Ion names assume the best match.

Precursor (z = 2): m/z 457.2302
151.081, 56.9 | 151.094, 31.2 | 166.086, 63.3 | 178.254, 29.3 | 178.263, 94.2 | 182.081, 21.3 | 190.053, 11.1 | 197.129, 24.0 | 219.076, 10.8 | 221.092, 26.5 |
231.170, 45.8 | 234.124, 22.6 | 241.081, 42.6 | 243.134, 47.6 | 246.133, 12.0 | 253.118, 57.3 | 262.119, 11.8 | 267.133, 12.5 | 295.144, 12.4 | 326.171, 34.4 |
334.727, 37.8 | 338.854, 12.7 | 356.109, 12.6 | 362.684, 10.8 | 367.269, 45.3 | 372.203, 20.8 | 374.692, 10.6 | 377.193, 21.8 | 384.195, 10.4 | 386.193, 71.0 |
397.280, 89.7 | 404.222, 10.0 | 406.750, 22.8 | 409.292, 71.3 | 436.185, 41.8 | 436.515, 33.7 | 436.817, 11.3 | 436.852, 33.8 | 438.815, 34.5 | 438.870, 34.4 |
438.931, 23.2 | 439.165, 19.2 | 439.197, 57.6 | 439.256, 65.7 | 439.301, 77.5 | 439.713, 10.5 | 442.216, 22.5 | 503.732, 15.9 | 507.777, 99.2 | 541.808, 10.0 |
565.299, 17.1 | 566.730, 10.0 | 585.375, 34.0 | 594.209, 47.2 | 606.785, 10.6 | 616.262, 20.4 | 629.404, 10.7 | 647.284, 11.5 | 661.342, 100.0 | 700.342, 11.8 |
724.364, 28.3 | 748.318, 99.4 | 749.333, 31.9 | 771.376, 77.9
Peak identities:
ion	m/z
y(1)	166.086
y(2)	253.118
y(6)	700.342
y(7)	771.376
y(7)^2+	386.193
b(7)	661.342
b(8)^2+	374.692
Best candidate: AAAGRAYSF [90%]
Formula: C41H60N12O12
Monoisotopic mass: 912.4454 Da
Mass error: +0.5 ppm
Intensity explained: 18%
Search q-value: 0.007
Taxon: Homo sapiens
Precursor neutral mass: 912.446 Da
Order not shown by the fragments: G4-Y7

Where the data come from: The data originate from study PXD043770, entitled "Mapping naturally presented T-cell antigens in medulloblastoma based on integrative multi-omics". Organism of origin: Homo sapiens. Keep in mind that nobody digested this sample with a protease before measuring it. Acquired on Orbitrap Fusion Lumos with CID.